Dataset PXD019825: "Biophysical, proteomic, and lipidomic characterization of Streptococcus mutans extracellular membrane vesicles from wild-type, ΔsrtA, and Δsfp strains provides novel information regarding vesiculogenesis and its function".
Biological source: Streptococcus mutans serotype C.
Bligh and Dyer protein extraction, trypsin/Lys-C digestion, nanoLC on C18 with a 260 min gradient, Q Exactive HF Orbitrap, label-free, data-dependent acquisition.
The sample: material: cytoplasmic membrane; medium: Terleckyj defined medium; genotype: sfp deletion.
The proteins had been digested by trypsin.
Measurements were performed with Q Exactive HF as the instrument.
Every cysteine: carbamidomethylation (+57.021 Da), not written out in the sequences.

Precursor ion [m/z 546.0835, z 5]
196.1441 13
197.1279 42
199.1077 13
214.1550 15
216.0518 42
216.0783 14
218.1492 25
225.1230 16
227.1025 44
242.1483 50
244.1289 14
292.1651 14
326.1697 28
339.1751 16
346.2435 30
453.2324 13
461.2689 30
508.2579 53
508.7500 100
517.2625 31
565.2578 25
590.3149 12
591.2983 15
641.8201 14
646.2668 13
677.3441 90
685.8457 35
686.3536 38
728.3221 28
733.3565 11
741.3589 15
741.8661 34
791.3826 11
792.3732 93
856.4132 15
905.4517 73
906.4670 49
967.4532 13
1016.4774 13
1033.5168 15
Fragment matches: 218.1492 = y2; 346.2435 = y3; 461.2689 = y4; 590.3149 = y5; 677.3441 = y6; 339.1751 = y6++; 792.3732 = y7; 905.4517 = y8; 453.2324 = y8++; 1033.5168 = y9; 517.2625 = y9++; 565.2578 = b5; 728.3221 = b6; 856.4132 = b7; 591.2983 = b10++; 641.8201 = b11++; 741.3589 = b13++; 1016.4774 = y9-NH3; 508.2579 = y9-H2O++; 508.7500 = y9-NH3++; 199.1077 = internal-PE-CO; 214.1550 = internal-IQ-CO; 227.1025 = internal-PE; 242.1483 = internal-IQ; 244.1289 = internal-KD; 292.1651 = internal-YK; 326.1697 = internal-PEV
Possible sequences:
  SAYKDYKPEVTAQVIQLDSEDKAK (99%)
PTMs: none
Mass error: +0.0 ppm
Explained intensity: 73%
Backbone bonds with an ion: 14 of 23
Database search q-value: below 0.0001
Source protein: Foldase protein PrsA (prsA, Q8CVC6)
Organism: Streptococcus mutans
Measured neutral mass: 2725.381 Da
Order not fixed by the main ion series: S1-D5, P8-V10, A12-Q13, V14-I15, A23-K24